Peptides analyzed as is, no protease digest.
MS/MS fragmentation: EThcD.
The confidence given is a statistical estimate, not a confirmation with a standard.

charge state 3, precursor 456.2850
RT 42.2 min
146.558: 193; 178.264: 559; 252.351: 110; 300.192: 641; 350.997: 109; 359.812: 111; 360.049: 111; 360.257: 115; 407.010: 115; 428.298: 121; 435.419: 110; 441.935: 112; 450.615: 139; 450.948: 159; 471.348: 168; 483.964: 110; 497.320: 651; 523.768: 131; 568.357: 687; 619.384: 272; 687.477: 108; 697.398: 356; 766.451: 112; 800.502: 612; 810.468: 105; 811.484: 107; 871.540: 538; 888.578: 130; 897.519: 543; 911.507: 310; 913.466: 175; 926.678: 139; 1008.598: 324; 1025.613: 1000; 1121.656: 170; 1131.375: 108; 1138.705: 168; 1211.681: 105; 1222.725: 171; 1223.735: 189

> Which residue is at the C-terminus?
Lysine, i.e. K.

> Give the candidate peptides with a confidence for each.
KTIHAELSKLVK [near certain]

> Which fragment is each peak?
c3 at 360.257; precursor-NH3^3 at 450.615; precursor-NH3^3 M+1 at 450.948; z4 at 471.348; c4 at 497.320; c5 at 568.357; c11^2 at 619.384; y6 at 687.477; c6 at 697.398; z7 at 800.502; z8 at 871.540; c8 at 897.519; b9 at 1008.598; c9 at 1025.613; b10 at 1121.656; c10 at 1138.705; z11 at 1222.725; z11+H at 1223.735

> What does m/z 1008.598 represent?
For m/z 1008.598, the assignment is b9: the first 9 residues (KTIHAELSK), charge 1+.

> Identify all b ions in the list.
b9 and b10.

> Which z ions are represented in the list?
z4, z7, z8 and z11.